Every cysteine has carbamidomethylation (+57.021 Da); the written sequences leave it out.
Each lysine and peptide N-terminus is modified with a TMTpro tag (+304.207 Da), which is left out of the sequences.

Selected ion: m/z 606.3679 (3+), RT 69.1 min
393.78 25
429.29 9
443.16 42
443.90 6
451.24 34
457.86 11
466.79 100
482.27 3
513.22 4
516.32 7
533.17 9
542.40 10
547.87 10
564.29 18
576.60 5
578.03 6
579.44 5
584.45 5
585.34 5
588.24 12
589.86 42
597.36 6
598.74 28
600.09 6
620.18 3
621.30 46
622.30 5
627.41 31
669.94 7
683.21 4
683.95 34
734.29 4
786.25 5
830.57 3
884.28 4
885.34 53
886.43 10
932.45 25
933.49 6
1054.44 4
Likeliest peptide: HSWAVPTLGLK
Confidence in the match: 99%
Mods: only the fixed ones | Formula: C73[13C]14H139N17[15N]4O20 | Monoisotopic mass: 1816.0856 Da | Precursor error: -2.1 ppm | Share of listed intensity explained: 84% | Bond coverage: 6 of 10 | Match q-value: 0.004 | Specificity: one end was not made by the enzyme | Order taken from the database: H1-A4, P6-T7
Peaks accounted for:
| m/z | ion |
|---|---|
| 393.78 | b4^2 |
| 443.16 | b5^2 |
| 451.24 | y1 |
| 457.86 | y6-H2O^2 |
| 466.79 | y6^2 |
| 516.32 | y7^2 |
| 533.17 | b7-H2O^2 |
| 542.40 | b7^2 |
| 564.29 | y2 |
| 589.86 | b8-H2O^2 |
| 598.74 | b8^2 |
| 621.30 | y3 |
| 622.30 | y3 13C |
| 627.41 | b9^2 |
| 683.95 | b10^2 |
| 734.29 | y4 |
| 786.25 | b4 |
| 885.34 | b5 |
| 886.43 | b5 13C |
| 932.45 | y6 |
| 933.49 | y6 13C |

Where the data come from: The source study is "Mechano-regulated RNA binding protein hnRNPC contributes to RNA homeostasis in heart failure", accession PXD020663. The sample analysed here came from Homo sapiens. The protease used was trypsin. MS/MS on Orbitrap Fusion Lumos, fragmentation by CID. The fragment scans are low resolution (about ±0.5 m/z).